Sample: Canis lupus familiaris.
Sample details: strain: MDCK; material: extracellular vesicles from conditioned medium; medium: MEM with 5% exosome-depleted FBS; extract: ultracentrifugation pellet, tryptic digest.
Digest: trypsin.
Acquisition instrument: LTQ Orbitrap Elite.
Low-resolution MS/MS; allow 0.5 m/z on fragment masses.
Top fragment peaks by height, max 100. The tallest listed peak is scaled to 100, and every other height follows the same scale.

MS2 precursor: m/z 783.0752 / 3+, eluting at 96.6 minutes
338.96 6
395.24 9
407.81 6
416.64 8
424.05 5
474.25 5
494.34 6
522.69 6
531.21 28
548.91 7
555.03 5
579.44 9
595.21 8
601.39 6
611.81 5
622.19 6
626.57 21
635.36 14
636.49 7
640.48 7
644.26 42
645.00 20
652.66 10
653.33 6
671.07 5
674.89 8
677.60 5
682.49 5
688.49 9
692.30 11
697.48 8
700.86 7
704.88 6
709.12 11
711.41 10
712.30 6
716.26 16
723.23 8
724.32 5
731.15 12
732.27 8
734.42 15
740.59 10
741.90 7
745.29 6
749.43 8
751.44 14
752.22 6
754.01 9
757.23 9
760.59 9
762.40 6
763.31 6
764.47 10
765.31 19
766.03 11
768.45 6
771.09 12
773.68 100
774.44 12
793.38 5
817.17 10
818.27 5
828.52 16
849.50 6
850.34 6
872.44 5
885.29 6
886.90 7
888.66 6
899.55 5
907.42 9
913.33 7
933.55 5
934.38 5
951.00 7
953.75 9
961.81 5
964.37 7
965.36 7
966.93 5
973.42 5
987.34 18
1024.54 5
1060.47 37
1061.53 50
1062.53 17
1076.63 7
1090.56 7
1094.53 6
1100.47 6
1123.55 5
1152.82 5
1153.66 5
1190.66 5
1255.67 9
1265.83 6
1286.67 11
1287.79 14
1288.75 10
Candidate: PSQEHLTGPLPEPFTNGEIRK (prob. 99%)
PTMs: none; Formula: C104H163N29O33; Precursor error: +3.0 ppm; Explained intensity: 33%; Bonds covered: 11 of 20; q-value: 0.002; Cleavage: one end was not made by the enzyme; Stretches of unproven order: P1-E4, H5-L6, N16-K21
Fragment annotation:
b10++ or y9++	531.21
b11++	579.44
y11++ or b12++	644.26
b6 or b13++	692.30
y12++	700.86
y6	716.26
y13-H2O++	740.59
y13++	749.43
b14++	766.03
b7	793.38
y7	817.17
y7 13C	818.27
y15++	828.52
b8	850.34
y17++	953.75
y8	964.37
b10	1060.47
y9	1061.53
y9 13C	1062.53
y10	1190.66
b12	1286.67
y11	1287.79
y11 13C	1288.75